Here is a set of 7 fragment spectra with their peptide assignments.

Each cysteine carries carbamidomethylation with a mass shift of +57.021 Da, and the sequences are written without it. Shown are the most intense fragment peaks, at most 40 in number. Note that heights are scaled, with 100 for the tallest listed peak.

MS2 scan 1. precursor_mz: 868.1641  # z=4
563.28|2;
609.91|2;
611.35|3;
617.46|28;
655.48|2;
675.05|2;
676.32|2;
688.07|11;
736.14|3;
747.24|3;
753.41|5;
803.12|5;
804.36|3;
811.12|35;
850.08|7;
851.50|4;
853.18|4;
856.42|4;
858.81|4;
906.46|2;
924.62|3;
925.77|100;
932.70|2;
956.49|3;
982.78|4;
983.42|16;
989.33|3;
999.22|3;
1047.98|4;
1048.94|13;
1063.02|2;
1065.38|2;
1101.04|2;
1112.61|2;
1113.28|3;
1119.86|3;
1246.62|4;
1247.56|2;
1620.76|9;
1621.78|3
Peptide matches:
1. LGSAFQAISHSFQMDPPFCSEALNSAISHTGR[+6.0201] (high, 90%)
Modifications: a heavy SILAC label on R32 | Chemical formula: C144[13C]6H227N43O48S2 | Monoisotopic mass: 3468.6286 Da | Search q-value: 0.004 | Organism: Homo sapiens | Precursor neutral mass: 3468.627 Da
What each peak is: 563.28: y5 | 617.46: y17^3 | 676.32: y6 | 688.07: b13^2 | 747.24: y7 | 753.41: b14^2 | 811.12: b15^2 | 925.77: y17^2 | 932.70: y25^3 | 983.42: y18^2 | 1048.94: y19^2 | 1112.61: y20^2 | 1246.62: b12 | 1247.56: b12+i | 1620.76: b15 | 1621.78: b15+i

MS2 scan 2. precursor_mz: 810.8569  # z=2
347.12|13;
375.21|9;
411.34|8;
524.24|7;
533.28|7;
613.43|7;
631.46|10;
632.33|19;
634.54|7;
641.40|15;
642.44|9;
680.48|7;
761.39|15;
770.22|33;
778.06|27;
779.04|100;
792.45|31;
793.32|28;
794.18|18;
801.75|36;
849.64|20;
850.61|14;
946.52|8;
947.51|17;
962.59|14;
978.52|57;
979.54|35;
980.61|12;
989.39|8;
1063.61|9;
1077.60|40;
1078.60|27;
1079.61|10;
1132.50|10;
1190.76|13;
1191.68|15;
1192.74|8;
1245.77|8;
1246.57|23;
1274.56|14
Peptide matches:
1. M[+15.9949]NINGQWEGEVN[+0.9840]GR (high, 95%)
Modifications: oxidation on M1 and deamidation on N12 | Chemical formula: C66H101N21O25S | Monoisotopic mass: 1619.6998 Da | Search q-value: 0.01 | Organism: Homo sapiens | Precursor neutral mass: 1619.699 Da
What each peak is: 347.12: y3 or a3 | 375.21: b3 | 632.33: y6 | 680.48: y12^2 | 761.39: y7 | 801.75: parent-H2O^2 | 947.51: y8 | 989.39: b8 | 1132.50: y10 | 1246.57: y11 | 1274.56: b11

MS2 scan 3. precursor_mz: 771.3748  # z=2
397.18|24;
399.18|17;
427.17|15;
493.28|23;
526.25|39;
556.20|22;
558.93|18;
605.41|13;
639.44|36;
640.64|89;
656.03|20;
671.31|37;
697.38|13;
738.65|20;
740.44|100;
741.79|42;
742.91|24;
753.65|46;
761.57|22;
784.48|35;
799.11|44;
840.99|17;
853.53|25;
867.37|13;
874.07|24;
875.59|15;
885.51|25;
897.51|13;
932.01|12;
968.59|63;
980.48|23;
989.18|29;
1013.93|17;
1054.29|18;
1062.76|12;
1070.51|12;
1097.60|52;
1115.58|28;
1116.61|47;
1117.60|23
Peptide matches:
1. EPAFEDITLESER[+6.0201] (very high, 99%)
Modifications: a heavy SILAC label on R13 | Chemical formula: C60[13C]6H102N16O26 | Monoisotopic mass: 1540.7352 Da | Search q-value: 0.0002 | Organism: Homo sapiens | Precursor neutral mass: 1540.735 Da
What each peak is: 397.18: y3 | 427.17: b4-H2O or y7^2 | 526.25: y4 | 556.20: b5-H2O | 639.44: y5 | 671.31: b6-H2O | 740.44: y6 | 784.48: b7-H2O | 853.53: y7 | 885.51: b8-H2O | 968.59: y8 | 1097.60: y9

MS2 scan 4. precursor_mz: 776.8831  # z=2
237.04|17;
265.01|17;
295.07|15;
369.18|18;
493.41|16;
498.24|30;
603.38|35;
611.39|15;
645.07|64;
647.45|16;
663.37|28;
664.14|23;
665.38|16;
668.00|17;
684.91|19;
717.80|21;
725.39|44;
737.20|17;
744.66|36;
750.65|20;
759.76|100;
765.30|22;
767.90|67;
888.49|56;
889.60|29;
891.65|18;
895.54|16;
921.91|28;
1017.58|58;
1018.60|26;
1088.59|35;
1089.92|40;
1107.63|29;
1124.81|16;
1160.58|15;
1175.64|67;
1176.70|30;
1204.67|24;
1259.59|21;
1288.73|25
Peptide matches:
1. TYLSAEYNLETSR[+6.0201] (very high, 99%)
Modifications: a heavy SILAC label on R13 | Chemical formula: C61[13C]6H103N17O25 | Monoisotopic mass: 1551.7512 Da | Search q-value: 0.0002 | Precursor neutral mass: 1551.752 Da
What each peak is: 237.04: a2 | 369.18: y3 | 498.24: y4 | 611.39: y5 | 645.07: y11^2 | 647.45: b6-H2O | 665.38: b6 | 725.39: y6 | 767.90: parent-H2O^2 | 888.49: y7 | 889.60: y7+i | 1017.58: y8 | 1018.60: y8+i | 1088.59: y9 | 1175.64: y10 | 1176.70: y10+i | 1288.73: y11

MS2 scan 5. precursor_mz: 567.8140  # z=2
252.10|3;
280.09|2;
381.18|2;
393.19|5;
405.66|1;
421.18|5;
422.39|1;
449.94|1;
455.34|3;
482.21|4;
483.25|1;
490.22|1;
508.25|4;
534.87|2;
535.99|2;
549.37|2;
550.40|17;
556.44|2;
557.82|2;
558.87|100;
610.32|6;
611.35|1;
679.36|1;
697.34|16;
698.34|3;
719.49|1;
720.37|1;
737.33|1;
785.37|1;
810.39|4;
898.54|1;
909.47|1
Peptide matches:
1. QPVLSQTEAR[+6.0201] (very high, 99%)
Modifications: a heavy SILAC label on R10 | Chemical formula: C41[13C]6H81N15O17 | Monoisotopic mass: 1133.6136 Da | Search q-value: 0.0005 | Organism: Homo sapiens | Precursor neutral mass: 1133.613 Da
What each peak is: 252.10: y2 | 381.18: y3 | 421.18: b4-NH3 | 455.34: y8^2 | 482.21: y4 | 483.25: y4+i | 508.25: b5-NH3 | 558.87: parent-H2O^2 | 610.32: y5 | 611.35: y5+i | 697.34: y6 | 698.34: y6+i | 810.39: y7

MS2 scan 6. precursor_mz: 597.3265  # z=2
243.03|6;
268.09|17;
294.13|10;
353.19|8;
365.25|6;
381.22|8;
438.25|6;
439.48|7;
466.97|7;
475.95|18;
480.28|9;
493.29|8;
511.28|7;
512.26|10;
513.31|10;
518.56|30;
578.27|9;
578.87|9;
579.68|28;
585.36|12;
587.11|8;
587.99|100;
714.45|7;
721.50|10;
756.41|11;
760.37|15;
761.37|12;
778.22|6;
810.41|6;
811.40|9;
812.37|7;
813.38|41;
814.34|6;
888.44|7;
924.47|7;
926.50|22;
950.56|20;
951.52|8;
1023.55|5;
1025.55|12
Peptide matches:
1. PAVLGFEGSANK[+4.0251] (very high, 99%)
Modifications: a SILAC label on K12 | Chemical formula: C53H80[2H]4N14O17 | Monoisotopic mass: 1192.6390 Da | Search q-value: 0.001 | Organism: Homo sapiens | Precursor neutral mass: 1192.638 Da
What each peak is: 268.09: b3 | 353.19: a4 | 381.22: b4 | 438.25: b5 | 480.28: y5 | 585.36: b6 | 587.99: parent-H2O^2 | 714.45: b7 | 756.41: y7 | 813.38: y8 | 814.34: y8+i | 926.50: y9 | 1025.55: y10 or b11-H2O

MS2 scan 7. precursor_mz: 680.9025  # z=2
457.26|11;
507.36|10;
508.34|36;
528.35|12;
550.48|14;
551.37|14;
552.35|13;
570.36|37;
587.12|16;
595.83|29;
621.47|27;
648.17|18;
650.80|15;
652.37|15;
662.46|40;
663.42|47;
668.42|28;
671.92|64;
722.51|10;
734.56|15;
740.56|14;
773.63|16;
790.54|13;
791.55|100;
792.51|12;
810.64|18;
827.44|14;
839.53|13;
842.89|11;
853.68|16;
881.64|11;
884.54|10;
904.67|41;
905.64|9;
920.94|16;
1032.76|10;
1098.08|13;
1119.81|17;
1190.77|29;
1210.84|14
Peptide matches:
1. AVASQLGLLDEIK[+4.0251] (very high, 99%)
Modifications: a SILAC label on K13 | Chemical formula: C60H101[2H]4N15O20 | Monoisotopic mass: 1359.7911 Da | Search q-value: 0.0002 | Organism: Homo sapiens | Precursor neutral mass: 1359.790 Da
What each peak is: 457.26: b5 | 508.34: y4 | 570.36: b6 | 621.47: y5 | 671.92: parent-H2O^2 | 722.51: b8-H2O | 734.56: y6 | 740.56: b8 | 791.55: y7 | 792.51: y7+i | 853.68: b9 | 904.67: y8 | 905.64: y8+i | 1032.76: y9 | 1119.81: y10 | 1190.77: y11 | 1210.84: b12

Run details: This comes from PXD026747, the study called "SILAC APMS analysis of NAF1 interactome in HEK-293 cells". The sample was obtained from Homo sapiens. SILAC (light/medium/heavy) GFP-Trap IP, SDS-PAGE, ten gel slices, in-gel trypsin digestion, nanoLC on LTQ Orbitrap Elite, CID in ion trap. Digestion protease: trypsin. Run on LTQ Orbitrap Elite. Fragment m/z values are accurate only to about 0.5.